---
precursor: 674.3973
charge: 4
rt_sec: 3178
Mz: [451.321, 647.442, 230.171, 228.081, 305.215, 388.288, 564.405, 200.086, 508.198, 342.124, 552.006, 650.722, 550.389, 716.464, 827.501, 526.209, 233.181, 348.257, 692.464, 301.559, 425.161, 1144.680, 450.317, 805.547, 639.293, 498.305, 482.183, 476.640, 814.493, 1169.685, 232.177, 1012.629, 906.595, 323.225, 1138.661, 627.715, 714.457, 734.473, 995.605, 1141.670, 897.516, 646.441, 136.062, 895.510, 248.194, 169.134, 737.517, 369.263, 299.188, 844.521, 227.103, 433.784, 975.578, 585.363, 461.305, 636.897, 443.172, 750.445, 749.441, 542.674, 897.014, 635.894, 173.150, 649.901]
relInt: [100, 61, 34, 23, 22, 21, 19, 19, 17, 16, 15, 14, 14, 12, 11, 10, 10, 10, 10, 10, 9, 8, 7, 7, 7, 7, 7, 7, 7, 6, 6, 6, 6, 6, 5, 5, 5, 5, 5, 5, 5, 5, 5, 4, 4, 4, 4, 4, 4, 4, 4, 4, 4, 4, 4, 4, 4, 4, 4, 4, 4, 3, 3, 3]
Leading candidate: (+304.21)-K(+304.21)EEK(+304.21)PEVQS(+79.97)PVK(+304.21)
Probability: 99%
PTMs: a TMTpro tag on the N-terminus, a TMTpro tag on K1, a TMTpro tag on K4, phosphorylation on S9 and a TMTpro tag on K12 | Molecular formula: C93[13C]28H205N20[15N]8O36P | Monoisotopic mass: 2693.5511 Da | Explained intensity: 45% | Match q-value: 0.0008 | Observed mass: 2693.560 Da
Peak assignments: y1 (451.321), y2 (550.389), y3 (647.442), b1 (737.517), b1^2 (369.263), b2^2 (433.784), b3 (995.605), b3^2 (498.305), b4^2 (714.457), b4^3 (476.640), b6^2 (827.501), b6^3 (552.006), b8^3 (627.715), y4-H3PO4 (716.464), y5-H3PO4 (844.521), y8-H3PO4 (1169.685), b9-H3PO4^2 (975.578), prec-H3PO4^4 (649.901), internal PE (227.103), whole tag (305.215)

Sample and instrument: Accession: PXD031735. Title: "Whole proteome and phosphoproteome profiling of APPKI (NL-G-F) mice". Species of origin: Mus musculus. Conditions of this sample: material: brain. Protease: trypsin. These are HCD spectra acquired on Q Exactive HF.